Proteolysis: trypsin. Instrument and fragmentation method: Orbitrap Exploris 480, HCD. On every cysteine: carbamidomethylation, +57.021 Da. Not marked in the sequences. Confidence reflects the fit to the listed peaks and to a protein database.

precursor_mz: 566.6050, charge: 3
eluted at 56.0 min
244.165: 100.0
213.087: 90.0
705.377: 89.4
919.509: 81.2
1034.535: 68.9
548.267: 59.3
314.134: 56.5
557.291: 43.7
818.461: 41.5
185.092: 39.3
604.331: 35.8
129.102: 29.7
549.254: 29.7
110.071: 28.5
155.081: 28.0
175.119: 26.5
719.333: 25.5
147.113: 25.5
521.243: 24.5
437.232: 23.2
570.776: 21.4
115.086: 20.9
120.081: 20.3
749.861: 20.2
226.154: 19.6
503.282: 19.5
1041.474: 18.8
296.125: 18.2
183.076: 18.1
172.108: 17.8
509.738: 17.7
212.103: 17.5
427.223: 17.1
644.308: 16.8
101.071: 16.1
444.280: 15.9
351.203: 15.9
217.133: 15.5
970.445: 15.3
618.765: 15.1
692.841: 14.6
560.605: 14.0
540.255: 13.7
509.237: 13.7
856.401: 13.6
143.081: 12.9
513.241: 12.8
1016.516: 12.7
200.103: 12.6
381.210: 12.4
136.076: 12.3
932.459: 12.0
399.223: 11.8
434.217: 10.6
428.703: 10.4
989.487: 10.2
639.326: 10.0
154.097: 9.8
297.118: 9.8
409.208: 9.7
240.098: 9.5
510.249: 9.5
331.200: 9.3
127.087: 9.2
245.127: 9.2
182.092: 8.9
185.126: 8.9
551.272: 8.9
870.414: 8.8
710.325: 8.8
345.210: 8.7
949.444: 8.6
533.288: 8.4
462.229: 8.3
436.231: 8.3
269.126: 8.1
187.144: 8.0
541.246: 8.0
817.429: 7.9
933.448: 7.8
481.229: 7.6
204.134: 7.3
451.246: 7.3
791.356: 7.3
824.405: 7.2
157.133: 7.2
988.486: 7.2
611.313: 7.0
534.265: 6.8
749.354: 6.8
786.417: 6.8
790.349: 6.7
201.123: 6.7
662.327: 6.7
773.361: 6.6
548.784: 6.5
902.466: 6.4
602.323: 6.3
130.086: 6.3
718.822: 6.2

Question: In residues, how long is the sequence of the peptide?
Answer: Its length is 16 residues.

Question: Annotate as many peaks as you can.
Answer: 101.071 [a1+]; 110.071 [imm(H)]; 120.081 [imm(F)]; 129.102 [y1-H2O+]; 130.086 [y1-NH3+]; 147.113 [y1+]; 172.108 [a2+]; 182.092 [b2-H2O+]; 183.076 [b2-NH3+]; 200.103 [b2+]; 212.103 [internal-GGP]; 226.154 [y2-H2O+]; 240.098 [b3-NH3+]; 244.165 [y2+]; 297.118 [b4-NH3+]; 331.200 [y3+]; 428.703 [y7++]; 444.280 [y4+]; 481.229 [b10-H2O++]; 521.243 [y9++]; 540.255 [b6-H2O+]; 541.246 [b6-NH3+]; 560.605 [precursor-H2O+++]; 570.776 [y10++]; 618.765 [b12-H2O++]; 639.326 [b7-H2O+]; 644.308 [y11++]; 692.841 [y12++]; 718.822 [b14-H2O++]; 719.333 [y6+]; 749.861 [y14++]; 824.405 [b9-H2O+]; 856.401 [y7+]; 970.445 [y8+]; 1041.474 [y9+]

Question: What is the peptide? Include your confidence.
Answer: QAGGPFVANHCDLSPK
How sure: confident

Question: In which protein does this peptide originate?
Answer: DNA mismatch repair protein MutS (mutS, Q1MMA5, Rhizobium johnstonii), residues 634 to 649 (other genes whose proteins hold it: 1).

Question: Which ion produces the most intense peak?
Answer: The m/z 244.165 peak is y2+, meaning the last 2 residues (PK), charge 1+.

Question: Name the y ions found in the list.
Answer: y1, y2, y3, y4, y6, y7, y8, y9, y10, y11, y12 and y14.

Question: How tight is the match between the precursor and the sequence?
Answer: A theoretical m/z of 566.6070 puts the error at -3.5 ppm.